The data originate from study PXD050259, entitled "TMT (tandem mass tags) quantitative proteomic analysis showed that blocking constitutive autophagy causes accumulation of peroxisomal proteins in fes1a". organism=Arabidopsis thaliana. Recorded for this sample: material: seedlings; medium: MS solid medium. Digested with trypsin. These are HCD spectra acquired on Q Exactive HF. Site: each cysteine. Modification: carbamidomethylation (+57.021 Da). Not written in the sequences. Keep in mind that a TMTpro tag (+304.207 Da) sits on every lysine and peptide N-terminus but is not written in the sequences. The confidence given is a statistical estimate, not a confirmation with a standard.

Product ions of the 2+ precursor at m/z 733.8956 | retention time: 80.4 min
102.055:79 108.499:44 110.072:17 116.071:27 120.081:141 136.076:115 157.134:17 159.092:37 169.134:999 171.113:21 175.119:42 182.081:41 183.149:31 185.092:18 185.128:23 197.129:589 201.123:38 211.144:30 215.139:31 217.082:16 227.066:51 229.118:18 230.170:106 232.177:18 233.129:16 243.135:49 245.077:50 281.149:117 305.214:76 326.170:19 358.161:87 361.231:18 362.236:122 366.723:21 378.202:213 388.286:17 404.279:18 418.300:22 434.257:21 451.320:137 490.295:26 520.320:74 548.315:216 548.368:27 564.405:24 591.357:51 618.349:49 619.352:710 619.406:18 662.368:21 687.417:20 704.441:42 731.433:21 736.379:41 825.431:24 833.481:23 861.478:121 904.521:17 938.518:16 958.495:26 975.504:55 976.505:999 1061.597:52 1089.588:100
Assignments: Imm-E (102.06), Imm-Y (136.08), internal AL-CO (157.13), Imm-W (159.09), internal PV-CO (169.13), y1 (182.08), internal LP-CO (183.15), internal AL (185.13), internal PV (197.13), internal DL-CO (201.12), internal LP (211.14), internal LE-CO (215.14), internal ED-CO (217.08), internal ED-H2O (227.07), internal DL (229.12), internal LE (243.14), internal ED (245.08), y2 (281.15), tag ion (305.21), internal DLP (326.17), internal LED (358.16), b1 (362.24), y3 (378.20), a2 (520.32), b2 (548.32), a3 (591.36), b3 (619.35), a5 (833.48), b5 (861.48), b6-H2O (958.50), b6 (976.51), a7 (1061.60), b7 (1089.59)
Best hit: GWALEDLPVY, 0.99
Monoisotopic mass: 1465.7778 Da | Precursor mass error: -0.8 ppm | Matched intensity: 83% | Bonds covered: 8 of 9 | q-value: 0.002